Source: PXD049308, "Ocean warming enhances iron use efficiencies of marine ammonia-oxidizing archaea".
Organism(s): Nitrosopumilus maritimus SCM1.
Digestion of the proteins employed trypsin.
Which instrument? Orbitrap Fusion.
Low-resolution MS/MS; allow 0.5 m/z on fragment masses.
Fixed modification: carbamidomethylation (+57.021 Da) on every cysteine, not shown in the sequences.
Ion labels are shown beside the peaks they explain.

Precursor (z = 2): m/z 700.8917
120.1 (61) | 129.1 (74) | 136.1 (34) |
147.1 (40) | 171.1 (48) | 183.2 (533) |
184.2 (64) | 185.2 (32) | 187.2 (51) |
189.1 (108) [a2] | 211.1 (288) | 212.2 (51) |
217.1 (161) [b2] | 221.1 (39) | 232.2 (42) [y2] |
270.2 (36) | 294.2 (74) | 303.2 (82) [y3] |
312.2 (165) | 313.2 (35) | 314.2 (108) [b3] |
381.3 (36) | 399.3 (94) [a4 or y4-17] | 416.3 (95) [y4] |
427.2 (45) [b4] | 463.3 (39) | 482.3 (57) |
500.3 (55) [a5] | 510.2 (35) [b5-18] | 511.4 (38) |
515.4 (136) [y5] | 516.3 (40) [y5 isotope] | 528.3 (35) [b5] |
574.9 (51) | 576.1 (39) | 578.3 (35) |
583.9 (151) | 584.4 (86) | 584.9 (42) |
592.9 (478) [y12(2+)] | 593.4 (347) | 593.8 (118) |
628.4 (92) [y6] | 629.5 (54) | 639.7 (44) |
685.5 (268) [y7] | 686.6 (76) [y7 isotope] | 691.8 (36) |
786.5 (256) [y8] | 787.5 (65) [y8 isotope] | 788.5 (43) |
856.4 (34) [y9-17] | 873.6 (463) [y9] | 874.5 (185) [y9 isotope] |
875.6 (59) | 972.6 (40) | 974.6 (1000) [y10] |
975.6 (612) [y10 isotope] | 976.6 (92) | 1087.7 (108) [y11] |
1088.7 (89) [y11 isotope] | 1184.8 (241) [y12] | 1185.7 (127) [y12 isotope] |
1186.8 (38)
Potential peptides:
  SEPITSTGIVLAGR	99%
Elemental formula: C60H105N17O21; Intensity explained: 63%; Backbone bonds with an ion: 11 of 13; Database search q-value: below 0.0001; Protein match: tRNA intron endonuclease (Nmar_1039, A9A3K3); Protein positions: 135-148; Species: Nitrosopumilus maritimus; Precursor neutral mass: 1399.769 Da